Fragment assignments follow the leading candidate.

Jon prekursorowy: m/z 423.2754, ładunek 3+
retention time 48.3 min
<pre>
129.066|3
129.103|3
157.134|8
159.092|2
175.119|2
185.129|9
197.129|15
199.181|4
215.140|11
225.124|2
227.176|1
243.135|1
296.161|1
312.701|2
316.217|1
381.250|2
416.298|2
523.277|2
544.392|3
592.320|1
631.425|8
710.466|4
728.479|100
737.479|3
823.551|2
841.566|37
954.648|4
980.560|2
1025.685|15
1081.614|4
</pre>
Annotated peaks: {"y1": 175.119, "y3": 416.298, "y4": 544.392, "y5": 631.425, "y5^2": 316.217, "y6": 728.479, "y7": 841.566, "y8": 954.648, "y9": 1025.685, "b2": 243.135, "y6-H2O": 710.466, "y7-H2O": 823.551, "b2-H2O": 225.124, "b3-H2O": 296.161, "a2": 215.140, "internal-IA-CO": 157.134, "internal-IA": 185.129, "internal-II-CO": 199.181, "internal-II": 227.176}
Peptide: EIAIIPSKKLR [confident, 99%]
Modified residues: none | Chemical formula: C58H106N16O15 | Calculated monoisotopic mass: 1266.8024 Da | Intensity explained: 84% | Bonds covered: 8 of 10 | From protein: Small ribosomal subunit protein eS17 (RPS17, P08708) | Position in protein: 37-47 | Protein's organism: Homo sapiens | Precursor neutral mass: 1266.804 Da

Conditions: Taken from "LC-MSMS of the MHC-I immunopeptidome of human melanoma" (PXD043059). organism=Homo sapiens. Sample conditions: extract: MHC class I immunoprecipitated peptides. No protease digestion was performed before the peptides were measured. Measured on orbitrap.